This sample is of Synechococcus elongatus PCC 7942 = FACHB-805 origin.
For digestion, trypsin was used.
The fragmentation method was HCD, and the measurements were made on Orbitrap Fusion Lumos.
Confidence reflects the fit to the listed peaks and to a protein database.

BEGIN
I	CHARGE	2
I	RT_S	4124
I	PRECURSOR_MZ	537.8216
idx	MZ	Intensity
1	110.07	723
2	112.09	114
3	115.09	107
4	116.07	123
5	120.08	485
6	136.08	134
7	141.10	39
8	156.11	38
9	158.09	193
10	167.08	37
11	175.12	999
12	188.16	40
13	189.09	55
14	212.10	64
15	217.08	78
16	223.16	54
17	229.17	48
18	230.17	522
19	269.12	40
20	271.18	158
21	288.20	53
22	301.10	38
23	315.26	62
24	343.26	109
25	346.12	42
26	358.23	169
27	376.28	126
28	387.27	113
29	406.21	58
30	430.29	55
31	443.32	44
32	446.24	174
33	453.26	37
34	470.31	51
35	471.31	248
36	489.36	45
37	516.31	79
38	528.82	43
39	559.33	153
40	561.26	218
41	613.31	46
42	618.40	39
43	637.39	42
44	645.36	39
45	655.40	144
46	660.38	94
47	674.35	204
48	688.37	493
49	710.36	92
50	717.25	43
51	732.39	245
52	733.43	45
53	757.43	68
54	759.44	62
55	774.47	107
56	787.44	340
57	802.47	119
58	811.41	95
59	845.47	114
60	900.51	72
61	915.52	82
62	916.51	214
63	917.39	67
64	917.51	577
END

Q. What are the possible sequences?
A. [TMT6plex]-LSEEVLR
Estimated confidence: 0.99
Alternatives: none

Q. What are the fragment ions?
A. 175.12 (y1), 288.20 (y2), 387.27 (y3), 516.31 (y4), 645.36 (y5), 732.39 (y6), 343.26 (b1), 430.29 (b2), 559.33 (b3), 688.37 (b4), 787.44 (b5), 158.09 (y1-NH3), 271.18 (y2-NH3), 315.26 (a1), 660.38 (a4), 759.44 (a5), 528.82 (prec-H2O++), 346.12 (int. SEE), 112.09 (immonium R-NH3), 230.17 (cleaved tag)
Probable second peptide in the scan: [TMT6plex]-QIPSFHIDAAER (3+, m/z 538.29): 446.24 (y4), 471.31 (b2), 561.26 (y5), 655.40 (b4), 674.35 (y6), 802.47 (b5), 811.41 (y7)